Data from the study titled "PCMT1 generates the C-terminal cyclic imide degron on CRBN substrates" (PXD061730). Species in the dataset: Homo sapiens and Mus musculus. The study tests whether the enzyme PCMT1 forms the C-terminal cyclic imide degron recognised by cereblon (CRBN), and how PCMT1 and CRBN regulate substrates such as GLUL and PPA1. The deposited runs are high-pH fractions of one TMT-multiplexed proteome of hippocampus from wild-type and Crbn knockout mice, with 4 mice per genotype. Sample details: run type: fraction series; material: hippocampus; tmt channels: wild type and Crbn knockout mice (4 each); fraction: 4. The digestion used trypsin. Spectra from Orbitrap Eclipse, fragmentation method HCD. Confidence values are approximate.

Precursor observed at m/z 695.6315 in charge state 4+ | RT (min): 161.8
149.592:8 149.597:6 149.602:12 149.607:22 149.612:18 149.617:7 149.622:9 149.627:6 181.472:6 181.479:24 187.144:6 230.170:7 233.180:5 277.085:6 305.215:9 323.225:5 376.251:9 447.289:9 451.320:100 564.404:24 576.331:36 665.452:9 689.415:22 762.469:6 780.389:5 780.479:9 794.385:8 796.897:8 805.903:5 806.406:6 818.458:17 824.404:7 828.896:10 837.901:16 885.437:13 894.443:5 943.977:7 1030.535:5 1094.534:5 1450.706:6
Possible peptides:
#1 [TMTpro]-AAELEM[Oxidation]ELNEHSLVIDTLK[TMTpro] | 99%
Modified residues: a TMTpro tag on the N-terminus, oxidation on M6 and a TMTpro tag on K19 | Chemical formula: C109[13C]14H205N25[15N]4O40S | Intensity explained: 66% | Cleavages seen: 15 of 18 | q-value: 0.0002 | Neutral mass: 2778.497 Da | Stretches of unproven order: M6-E7, L8-E10
Explained peaks: 277.085 [int(EM[Oxidation])] | 305.215 [intact tag] | 376.251 [b(1)] | 447.289 [b(2)] | 451.320 [y(1)] | 564.404 [y(2)] | 576.331 [b(3)] | 665.452 [y(3)] | 689.415 [b(4)] | 762.469 [y(4)-H2O] | 780.479 [y(4)] | 794.385 [b(11)^2+] | 818.458 [b(5)] | 828.896 [b(12)-H2O^2+] | 837.901 [b(12)^2+] | 885.437 [b(13)-H2O^2+] | 894.443 [b(13)^2+] | 943.977 [b(14)^2+] | 1030.535 [b(7)-CH4SO] | 1094.534 [b(7)] | 1450.706 [b(10)]